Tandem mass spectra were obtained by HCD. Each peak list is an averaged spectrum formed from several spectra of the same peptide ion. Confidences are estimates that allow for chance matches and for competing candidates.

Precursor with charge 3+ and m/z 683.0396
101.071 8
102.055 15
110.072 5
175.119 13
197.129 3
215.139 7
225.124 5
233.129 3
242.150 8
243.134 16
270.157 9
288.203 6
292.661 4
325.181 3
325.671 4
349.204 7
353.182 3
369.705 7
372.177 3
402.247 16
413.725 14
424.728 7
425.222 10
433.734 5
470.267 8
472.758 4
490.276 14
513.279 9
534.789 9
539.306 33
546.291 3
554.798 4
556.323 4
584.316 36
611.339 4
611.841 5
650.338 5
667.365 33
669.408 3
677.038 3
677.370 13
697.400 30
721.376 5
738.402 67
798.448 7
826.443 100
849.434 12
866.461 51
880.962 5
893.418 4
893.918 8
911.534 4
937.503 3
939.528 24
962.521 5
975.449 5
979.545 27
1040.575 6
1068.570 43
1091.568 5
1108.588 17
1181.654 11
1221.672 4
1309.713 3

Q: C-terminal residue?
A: Arginine, R.

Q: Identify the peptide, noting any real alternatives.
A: {"(+42.01)-RTVNALEIELQAQHNLR": "99%"}

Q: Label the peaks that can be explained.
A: 175.119 (y1+), 288.203 (y2+), 402.247 (y3+), 539.306 (y4+), 270.157 (y4++), 667.365 (y5+), 738.402 (y6+), 369.705 (y6++), 866.461 (y7+), 433.734 (y7++), 979.545 (y8+), 490.276 (y8++), 1108.588 (y9+), 554.798 (y9++), 1221.672 (y10+), 611.339 (y10++), 513.279 (b4+), 584.316 (b5+), 292.661 (b5++), 697.400 (b6+), 349.204 (b6++), 826.443 (b7+), 413.725 (b7++), 939.528 (b8+), 470.267 (b8++), 1068.570 (b9+), 534.789 (b9++), 1181.654 (b10+), 1309.713 (b11+), 650.338 (y5-NH3+), 325.671 (y5-NH3++), 721.376 (y6-NH3+), 849.434 (y7-NH3+), 425.222 (y7-NH3++), 962.521 (y8-NH3+), 1091.568 (y9-NH3+), 556.323 (a5+), 669.408 (a6+), 798.448 (a7+), 911.534 (a8+), 1040.575 (a9+), 677.038 (p-H2O+++), 677.370 (p-NH3+++), 215.139 (int. LE-CO), 225.124 (int. LE-H2O), 242.150 (int. LQ), 243.134 (int. LE), 372.177 (int. EIE), 101.071 (immonium Q), 102.055 (immonium E), 110.072 (immonium H), 611.841 (y10++ isotope)